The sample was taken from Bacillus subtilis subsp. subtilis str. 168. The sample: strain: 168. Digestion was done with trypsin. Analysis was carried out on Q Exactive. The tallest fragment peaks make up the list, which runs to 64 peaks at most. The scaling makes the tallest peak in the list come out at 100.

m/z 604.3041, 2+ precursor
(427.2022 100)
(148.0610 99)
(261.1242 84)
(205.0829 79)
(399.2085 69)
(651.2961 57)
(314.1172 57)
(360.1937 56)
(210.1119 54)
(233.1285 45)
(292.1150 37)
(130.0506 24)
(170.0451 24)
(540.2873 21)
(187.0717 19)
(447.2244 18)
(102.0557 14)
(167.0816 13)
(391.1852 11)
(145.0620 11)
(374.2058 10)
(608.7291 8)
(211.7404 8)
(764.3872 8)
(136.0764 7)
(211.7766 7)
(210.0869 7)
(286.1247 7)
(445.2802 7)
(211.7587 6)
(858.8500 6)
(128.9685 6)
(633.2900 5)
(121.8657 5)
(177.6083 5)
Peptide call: QMALLPYVSGE
Confidence: high
Modifications: none; Formula: C54H86N12O17S; Theoretical neutral mass: 1206.5955 Da; Protein: Small ribosomal subunit protein bS18 (rpsR, P21475); Location: 69-79; Precursor neutral mass: 1206.594 Da; Residues the ladder does not order: Q1-L4, P6-Y7
Matched peaks: 148.06 y1, 205.08 y2, 292.12 y3, 391.19 y4, 651.30 y6, 764.39 y7, 130.05 y1-H2O, 187.07 y2-H2O, 633.29 y6-H2O, 314.12 b3-NH3, 427.20 b4-NH3, 540.29 b5-NH3, 145.06 internal SG, 233.13 internal PY-CO, 261.12 internal PY, 360.19 internal PYV, 374.21 internal LPY, 447.22 internal PYVS, 102.06 immonium E, 136.08 immonium Y